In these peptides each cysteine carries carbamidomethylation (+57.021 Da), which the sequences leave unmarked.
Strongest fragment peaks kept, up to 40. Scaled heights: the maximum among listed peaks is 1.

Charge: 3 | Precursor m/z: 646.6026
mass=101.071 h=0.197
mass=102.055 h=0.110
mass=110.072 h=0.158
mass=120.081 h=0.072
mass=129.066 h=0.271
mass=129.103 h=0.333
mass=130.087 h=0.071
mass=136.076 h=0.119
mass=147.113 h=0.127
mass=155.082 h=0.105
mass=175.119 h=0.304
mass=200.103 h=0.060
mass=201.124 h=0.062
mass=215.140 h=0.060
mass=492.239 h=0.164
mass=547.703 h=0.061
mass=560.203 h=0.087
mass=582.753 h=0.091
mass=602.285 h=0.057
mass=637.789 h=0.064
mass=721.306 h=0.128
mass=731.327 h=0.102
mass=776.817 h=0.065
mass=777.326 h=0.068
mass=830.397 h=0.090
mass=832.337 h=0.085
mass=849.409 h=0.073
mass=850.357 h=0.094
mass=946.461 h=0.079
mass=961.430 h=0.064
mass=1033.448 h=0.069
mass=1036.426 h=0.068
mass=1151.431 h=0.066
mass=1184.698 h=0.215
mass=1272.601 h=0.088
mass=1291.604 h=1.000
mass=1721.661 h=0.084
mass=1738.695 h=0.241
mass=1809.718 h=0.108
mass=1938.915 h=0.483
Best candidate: GAAGEGSKEDGEENDWMR
Estimated probability: 99%
PTMs: none
Mass error: +0.1 ppm
Matched intensity: 35%
Protein: TRAF3-interacting protein 1 C-terminal domain-containing protein (Tb10.70.7880, Q38CJ3)
Position in protein: 381-398
Precursor neutral mass: 1936.786 Da
Order not fixed by the main ion series: G1-A2, G4-E5, G6-E9, G11-E12, N14-D15, W16-M17
Annotation: 101.071 is a2, 102.055 is Imm-E, 129.066 is b2, 175.119 is y1, 200.103 is b3, 492.239 is y3, 721.306 is y5, 776.817 is y13^2, 832.337 is y6-H2O, 850.357 is y6, 1036.426 is y8, 1151.431 is y9, 1721.661 is y15-NH3, 1738.695 is y15, 1809.718 is y16

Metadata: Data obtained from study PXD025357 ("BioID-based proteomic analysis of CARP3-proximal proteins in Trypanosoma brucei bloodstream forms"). This sample is of Trypanosoma brucei origin. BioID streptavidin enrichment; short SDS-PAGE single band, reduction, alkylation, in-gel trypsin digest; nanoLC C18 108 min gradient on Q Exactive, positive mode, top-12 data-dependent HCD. Experimental condition: material: cells; time: bloodstream form. Enzyme used for proteolysis: trypsin. Spectra from Q Exactive. Processing: isotope clusters collapsed and converted to charge 1; other peaks left as measured.